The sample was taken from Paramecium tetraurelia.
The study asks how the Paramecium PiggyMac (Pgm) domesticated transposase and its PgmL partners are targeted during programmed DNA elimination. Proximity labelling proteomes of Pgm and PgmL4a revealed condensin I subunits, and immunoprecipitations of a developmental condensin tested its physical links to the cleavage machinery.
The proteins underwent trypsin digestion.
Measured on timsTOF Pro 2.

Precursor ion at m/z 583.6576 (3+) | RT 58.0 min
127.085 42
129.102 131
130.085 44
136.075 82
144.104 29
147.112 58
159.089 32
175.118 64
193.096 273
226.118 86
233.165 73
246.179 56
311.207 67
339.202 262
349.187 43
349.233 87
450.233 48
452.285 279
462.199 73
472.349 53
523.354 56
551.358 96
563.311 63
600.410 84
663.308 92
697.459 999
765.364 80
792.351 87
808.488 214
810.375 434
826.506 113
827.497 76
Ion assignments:
m/z 147.112: y1 +K
m/z 246.179: y2 +V
m/z 472.349: y4 +LI
m/z 600.410: y6 +GA
m/z 697.459: y7 +P
m/z 349.233: y7++
m/z 826.506: y8 +E
m/z 349.187: b2 +(+57.02)-YK
m/z 663.308: b5 +EGQ
m/z 810.375: b6 +F
m/z 129.102: y1-H2O
m/z 130.085: y1-NH3
m/z 808.488: y8-H2O
m/z 193.096: a1
m/z 450.233: a3
m/z 226.118: int. PGA
m/z 339.202: int. PGAL
m/z 452.285: int. PGALI
m/z 462.199: int. EGQF
m/z 136.075: imm Y
Hits:
* (+57.02)-YKEGQFIEPGALIVK | 0.65
Precursor neutral mass: 1747.951 Da